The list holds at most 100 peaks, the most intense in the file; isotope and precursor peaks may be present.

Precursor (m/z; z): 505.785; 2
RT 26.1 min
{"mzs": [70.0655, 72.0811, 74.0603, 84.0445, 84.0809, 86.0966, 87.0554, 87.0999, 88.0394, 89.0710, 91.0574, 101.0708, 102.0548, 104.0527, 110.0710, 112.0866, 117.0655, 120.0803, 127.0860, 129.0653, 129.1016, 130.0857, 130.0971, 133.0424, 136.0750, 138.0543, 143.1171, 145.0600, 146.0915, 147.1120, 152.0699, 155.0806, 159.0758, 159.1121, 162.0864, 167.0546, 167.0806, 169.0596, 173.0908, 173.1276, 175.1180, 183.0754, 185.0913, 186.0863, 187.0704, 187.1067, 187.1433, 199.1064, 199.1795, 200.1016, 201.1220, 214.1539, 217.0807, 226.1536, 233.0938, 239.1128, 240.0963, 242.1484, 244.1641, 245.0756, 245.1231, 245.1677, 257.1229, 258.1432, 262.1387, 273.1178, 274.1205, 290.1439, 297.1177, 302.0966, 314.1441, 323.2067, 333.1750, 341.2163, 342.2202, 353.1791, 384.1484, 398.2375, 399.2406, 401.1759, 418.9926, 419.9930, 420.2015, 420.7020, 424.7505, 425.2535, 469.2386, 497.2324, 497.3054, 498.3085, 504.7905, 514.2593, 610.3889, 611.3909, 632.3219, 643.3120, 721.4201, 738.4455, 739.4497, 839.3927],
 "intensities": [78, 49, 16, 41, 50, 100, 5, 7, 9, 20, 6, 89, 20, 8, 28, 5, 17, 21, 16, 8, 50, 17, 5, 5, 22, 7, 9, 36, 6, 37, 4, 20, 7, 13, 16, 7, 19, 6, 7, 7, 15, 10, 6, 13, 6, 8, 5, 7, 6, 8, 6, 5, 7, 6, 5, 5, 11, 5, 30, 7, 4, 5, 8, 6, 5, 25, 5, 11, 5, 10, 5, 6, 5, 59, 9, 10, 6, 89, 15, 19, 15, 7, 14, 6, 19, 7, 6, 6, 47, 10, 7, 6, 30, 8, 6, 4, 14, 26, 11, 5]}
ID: SGQQIVGPPK 99%
PTMs: none
Calculated mass: 1009.5556 Da
Share of listed intensity explained: 66%
Cleavages seen: 8 of 9
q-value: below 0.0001
Protein match: NSFL1 cofactor p47 (NSFL1C, A0A671WXW5)
Location: 103-112
Order taken from the database: S1-G2
Peak identities: imm P 70.0655 | imm V 72.0811 | imm Q-NH3 84.0445 | imm K-NH3 84.0809 | imm L/I 86.0966 | imm L/I M+1 87.0999 | imm Q 101.0708 | a2 117.0655 | internal GP-CO 127.0860 | y1-H2O 129.1016 | y1-NH3 130.0857 | b2 145.0600 | y1 147.1120 | internal GP 155.0806 | internal GQ 186.0863 | internal QI-CO 214.1539 | y2-H2O 226.1536 | internal QI 242.1484 | y2 244.1641 | a3 245.1231 | y2 M+1 245.1677 | internal QQ 257.1229 | b3 273.1178 | b3 M+1 274.1205 | internal GQQ 314.1441 | y3-H2O 323.2067 | y3 341.2163 | y3 M+1 342.2202 | b4-NH3 384.1484 | y4 398.2375 | y4 M+1 399.2406 | b4 401.1759 | b5-NH3 497.2324 | y5 497.3054 | y5 M+1 498.3085 | b5 514.2593 | y6 610.3889 | y6 M+1 611.3909 | y7-NH3 721.4201 | y7 738.4455 | y7 M+1 739.4497

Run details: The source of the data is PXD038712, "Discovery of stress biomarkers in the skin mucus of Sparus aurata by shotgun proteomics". Taxonomy: Sparus aurata. Recorded for this sample: material: skin mucus; treatment: hypoxia. enzyme=trypsin. MS/MS acquired on Q Exactive.